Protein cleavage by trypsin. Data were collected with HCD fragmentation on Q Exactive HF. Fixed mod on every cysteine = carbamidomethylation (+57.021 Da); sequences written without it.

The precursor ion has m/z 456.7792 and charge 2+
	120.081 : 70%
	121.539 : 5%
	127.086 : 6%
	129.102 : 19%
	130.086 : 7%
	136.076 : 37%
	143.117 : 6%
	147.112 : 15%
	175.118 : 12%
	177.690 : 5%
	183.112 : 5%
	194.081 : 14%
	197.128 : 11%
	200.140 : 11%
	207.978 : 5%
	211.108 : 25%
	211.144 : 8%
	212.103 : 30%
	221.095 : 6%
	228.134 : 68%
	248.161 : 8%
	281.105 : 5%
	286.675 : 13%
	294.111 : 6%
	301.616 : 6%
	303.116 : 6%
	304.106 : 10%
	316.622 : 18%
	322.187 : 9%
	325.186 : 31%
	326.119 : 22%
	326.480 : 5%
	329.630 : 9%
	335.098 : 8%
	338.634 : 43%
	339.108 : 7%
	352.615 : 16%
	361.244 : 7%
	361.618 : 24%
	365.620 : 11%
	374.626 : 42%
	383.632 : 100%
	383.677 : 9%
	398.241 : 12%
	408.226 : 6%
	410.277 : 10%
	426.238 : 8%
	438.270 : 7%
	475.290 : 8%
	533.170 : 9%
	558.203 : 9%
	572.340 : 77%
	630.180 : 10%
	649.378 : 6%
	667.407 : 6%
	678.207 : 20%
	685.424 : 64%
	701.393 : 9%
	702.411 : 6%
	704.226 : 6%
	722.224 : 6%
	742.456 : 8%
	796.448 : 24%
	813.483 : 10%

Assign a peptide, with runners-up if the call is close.
VQLPNITK (prob. 99%)

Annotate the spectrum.
y1-18: 129.102
y1-17: 130.086
y1: 147.112
a2: 200.140
b2-17: 211.108
b2: 228.134
y2: 248.161
y5^2: 286.675
internal LPN: 325.186
y3: 361.244
y7-18^2: 398.241
a4: 410.277
internal PNIT: 426.238
b4: 438.270
y4: 475.290
y5: 572.340
y6-18: 667.407
y6: 685.424
y7-17: 796.448
y7: 813.483